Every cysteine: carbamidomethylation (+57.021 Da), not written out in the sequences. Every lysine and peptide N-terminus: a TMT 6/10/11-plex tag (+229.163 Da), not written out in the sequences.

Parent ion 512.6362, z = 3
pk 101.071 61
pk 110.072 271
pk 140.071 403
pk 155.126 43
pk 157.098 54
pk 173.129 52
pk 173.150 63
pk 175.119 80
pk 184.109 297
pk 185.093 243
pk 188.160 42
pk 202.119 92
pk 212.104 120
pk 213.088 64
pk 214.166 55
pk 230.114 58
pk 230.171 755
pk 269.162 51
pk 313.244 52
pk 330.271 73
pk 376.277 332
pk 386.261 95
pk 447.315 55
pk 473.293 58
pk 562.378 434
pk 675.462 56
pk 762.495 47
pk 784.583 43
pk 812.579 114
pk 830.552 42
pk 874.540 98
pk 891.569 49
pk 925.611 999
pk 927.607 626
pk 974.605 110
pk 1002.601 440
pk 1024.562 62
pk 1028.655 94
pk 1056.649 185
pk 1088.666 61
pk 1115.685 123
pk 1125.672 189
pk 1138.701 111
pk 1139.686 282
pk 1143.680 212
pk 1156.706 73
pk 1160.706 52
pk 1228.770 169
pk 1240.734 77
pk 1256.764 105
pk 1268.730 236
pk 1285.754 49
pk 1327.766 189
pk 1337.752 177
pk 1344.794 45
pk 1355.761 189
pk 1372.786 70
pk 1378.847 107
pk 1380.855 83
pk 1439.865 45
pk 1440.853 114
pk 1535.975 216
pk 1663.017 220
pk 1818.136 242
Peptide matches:
1. KESAQPPAHL - 0.90
Molecular formula: C63[13C]8H116N16[15N]2O19; Theoretical neutral mass: 1534.8873 Da; Intensity explained: 17%; Protein: Copper chaperone for superoxide dismutase (CCS, O14618); Residues: 265-274; Order taken from the database: K1-A4, P6-A8, H9-L10
Assigned peaks: 269.16 y2, 874.54 b4, 1002.60 b5, 974.61 a5, 101.07 imm Q, 110.07 imm H, 230.17 cleaved tag

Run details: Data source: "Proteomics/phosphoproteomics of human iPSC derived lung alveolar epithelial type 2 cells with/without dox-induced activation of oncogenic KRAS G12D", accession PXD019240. Origin (species): Homo sapiens. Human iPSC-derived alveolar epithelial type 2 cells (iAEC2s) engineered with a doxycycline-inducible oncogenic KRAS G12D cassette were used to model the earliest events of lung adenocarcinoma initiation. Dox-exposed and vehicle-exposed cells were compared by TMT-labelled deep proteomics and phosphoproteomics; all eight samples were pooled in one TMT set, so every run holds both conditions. Recorded for this sample: strain: iPSC line with NKX2-1 GFP and SFTPC tdTomato reporters; material: iPSC-derived alveolar epithelial type 2 cells; genotype: doxycycline-inducible KRAS G12D in AAVS1; extract: whole proteome; tmt mix: doxycycline vs vehicle. Protein digestion was performed with trypsin. The peptides were measured on Q Exactive HF-X. Charge deconvolution was applied to those fragments whose charge was readable.